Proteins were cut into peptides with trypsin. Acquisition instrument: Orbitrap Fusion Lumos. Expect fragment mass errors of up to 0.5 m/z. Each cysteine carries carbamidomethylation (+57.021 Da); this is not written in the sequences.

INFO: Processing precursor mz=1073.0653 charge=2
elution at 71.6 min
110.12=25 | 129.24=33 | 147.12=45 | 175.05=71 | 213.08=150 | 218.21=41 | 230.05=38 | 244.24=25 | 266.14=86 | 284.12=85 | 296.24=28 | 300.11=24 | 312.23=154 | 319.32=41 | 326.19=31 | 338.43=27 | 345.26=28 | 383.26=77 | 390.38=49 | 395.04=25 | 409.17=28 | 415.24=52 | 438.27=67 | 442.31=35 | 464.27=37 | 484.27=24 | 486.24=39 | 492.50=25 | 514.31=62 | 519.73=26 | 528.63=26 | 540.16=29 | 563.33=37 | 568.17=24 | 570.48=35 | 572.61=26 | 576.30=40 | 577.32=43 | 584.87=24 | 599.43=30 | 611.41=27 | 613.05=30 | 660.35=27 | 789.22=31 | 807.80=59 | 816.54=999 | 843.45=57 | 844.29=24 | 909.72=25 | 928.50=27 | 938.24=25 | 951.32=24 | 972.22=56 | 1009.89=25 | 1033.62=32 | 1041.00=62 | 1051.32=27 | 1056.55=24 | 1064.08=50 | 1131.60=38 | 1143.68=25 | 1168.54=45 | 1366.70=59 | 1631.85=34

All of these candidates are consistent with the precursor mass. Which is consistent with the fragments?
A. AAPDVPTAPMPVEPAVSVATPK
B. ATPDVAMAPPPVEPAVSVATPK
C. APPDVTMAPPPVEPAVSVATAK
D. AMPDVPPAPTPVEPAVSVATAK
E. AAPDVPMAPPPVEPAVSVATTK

Answer: D
b and y ions with a match: 4 for A, 6 for B, 10 for C, 16 for D and 4 for E.

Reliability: 99%
Marked peaks: y17²⁺ (816.54) | a2 (175.05) | b5 (514.31) | y14 (1366.70) | y9 (843.45) | b4 (415.24) | parent-H2O²⁺ (1064.08) | y4 (390.38) | y12 (1168.54) | y1 (147.12) | y3 (319.32) | y2 (218.21) | y6 (576.30) | a5 (486.24) | y17 (1631.85) | y1-H2O (129.24) | b6 (611.41) | b11-H2O (1056.55) | y9 M+1 (844.29) | b3 (300.11) | y12²⁺ (584.87)